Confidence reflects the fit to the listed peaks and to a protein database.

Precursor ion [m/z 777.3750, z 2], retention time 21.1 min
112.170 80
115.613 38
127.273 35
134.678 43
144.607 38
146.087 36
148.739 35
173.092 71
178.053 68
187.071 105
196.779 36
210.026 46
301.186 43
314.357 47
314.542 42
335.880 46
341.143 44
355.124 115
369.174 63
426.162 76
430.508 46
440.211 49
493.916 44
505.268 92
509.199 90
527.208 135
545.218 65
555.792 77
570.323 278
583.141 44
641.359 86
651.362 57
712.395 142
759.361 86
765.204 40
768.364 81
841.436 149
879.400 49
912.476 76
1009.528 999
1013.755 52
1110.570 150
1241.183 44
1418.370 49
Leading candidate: EGEGATPAEAAPATGPK
Confidence in the match: 0.99
Next best: none found
Molecular formula: C65H104N18O26; Precursor error: -0.9 ppm; Bonds covered: 9 of 16; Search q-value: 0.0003
Ions assigned:
173.092 → internal-AT
187.071 → b2
301.186 → y3
355.124 → b4-18
369.174 → internal-PAEA
426.162 → b5-18
440.211 → internal-PAEAA
505.268 → y11(2+)
527.208 → b6-18
545.218 → b6
555.792 → y12(2+)
570.323 → y6
641.359 → y7
712.395 → y8
768.364 → p-18(2+)
841.436 → y9
912.476 → y10
1009.528 → y11
1110.570 → y12

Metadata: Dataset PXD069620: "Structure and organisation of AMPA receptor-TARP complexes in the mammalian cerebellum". The specimen is from Sus scrofa domesticus. Synaptosomes were solubilised in digitonin or LMNG, with optional anti-GluA2 pre-depletion, then GluA4 complexes were purified by nanobody. Eluates were reduced, alkylated and trypsin-digested, then desalted on stage tips. Nano-LC C18 Q Exactive Plus DDA top15; MaxQuant LFQ/iBAQ. Recorded for this sample: material: cerebellar synaptosome AMPA receptor complexes; treatment: GluA4 nanobody (Nb74) pull-down. Peptides were produced with trypsin as the protease. Precursors were fragmented using HCD; instrument: Q Exactive Plus.